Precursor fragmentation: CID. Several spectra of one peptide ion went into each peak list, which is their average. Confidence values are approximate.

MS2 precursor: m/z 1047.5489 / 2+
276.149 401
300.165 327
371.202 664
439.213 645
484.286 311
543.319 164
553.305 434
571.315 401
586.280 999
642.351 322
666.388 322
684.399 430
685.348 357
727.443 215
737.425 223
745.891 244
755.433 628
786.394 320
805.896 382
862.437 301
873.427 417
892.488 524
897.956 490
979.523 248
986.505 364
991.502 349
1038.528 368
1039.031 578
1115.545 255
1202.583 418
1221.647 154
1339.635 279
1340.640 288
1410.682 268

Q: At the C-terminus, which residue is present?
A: Lysine (K)

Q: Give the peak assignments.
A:
ion	m/z
y(2)	276.149
y(3)	439.213
y(4)	586.280
y(5)	685.348
y(6)	786.394
y(7)	873.427
y(8)	986.505
y(9)	1115.545
y(10)	1202.583
y(11)	1339.635
y(12)	1410.682
y(14)^2+	805.896
y(15)^2+	862.437
y(16)^2+	897.956
b(2)	300.165
b(3)	371.202
b(4)	484.286
b(5)	571.315
b(6)	684.399
b(7)	755.433
b(8)	892.488
b(9)	979.523
b(11)	1221.647
b(5)-18	553.305
b(6)-18	666.388
b(7)-18	737.425
b(14)-18^2+	745.891
a(5)	543.319
a(7)	727.443
precursor-18^2+	1038.528
precursor-17^2+	1039.031
y(11) isotope	1340.640

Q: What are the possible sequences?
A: LWALSLAHSELSTVFYEK (99%)

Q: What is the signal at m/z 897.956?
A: m/z 897.956 is assigned as y(16)^2+, that is, the last 16 residues (ALSLAHSELSTVFYEK), charge 2+.

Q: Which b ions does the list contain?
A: b2, b3, b4, b5, b6, b7, b8, b9 and b11.

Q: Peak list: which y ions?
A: y2, y3, y4, y5, y6, y7, y8, y9, y10, y11, y12, y14, y15 and y16.

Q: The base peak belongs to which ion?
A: Assignment for m/z 586.280: y(4), i.e. the last 4 residues (FYEK), charge 1+.